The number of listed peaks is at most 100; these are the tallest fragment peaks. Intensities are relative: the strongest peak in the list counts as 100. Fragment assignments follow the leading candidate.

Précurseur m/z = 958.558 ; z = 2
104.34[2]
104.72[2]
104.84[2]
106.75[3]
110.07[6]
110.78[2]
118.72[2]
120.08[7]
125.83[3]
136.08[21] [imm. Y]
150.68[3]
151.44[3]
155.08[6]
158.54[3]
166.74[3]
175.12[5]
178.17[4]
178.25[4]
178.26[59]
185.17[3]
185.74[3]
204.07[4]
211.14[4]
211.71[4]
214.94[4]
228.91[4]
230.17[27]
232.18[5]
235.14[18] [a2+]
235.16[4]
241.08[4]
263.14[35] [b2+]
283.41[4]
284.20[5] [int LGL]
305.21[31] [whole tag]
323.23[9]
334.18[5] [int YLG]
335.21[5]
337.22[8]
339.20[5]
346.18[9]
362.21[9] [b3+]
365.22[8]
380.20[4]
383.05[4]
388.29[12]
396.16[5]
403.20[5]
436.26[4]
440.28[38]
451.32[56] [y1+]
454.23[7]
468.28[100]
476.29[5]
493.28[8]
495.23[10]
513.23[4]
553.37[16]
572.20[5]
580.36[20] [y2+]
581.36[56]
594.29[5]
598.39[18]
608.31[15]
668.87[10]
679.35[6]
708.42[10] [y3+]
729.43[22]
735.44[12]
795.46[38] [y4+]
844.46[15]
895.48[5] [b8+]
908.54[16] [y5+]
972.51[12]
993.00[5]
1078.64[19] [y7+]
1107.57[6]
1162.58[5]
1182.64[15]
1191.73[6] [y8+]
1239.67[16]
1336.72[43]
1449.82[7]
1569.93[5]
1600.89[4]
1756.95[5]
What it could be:
1. YVVLSYLGLLSQEK[+304.2071] (0.99)
PTMs: a TMTpro tag on K14 | Chemical formula: C84[13C]7H147N17[15N]2O25 | Theoretical neutral mass: 1915.0991 Da | Protein: Bcl-2-like protein 13 (Bcl2l13, P59017) | Protein positions: 17-30

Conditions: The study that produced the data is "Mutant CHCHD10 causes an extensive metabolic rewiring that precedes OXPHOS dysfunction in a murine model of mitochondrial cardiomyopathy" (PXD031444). Organism: Mus musculus. Sample details: material: heart. The protease used was trypsin. For these measurements the instrument was Orbitrap Fusion Lumos and fragmentation was done by HCD.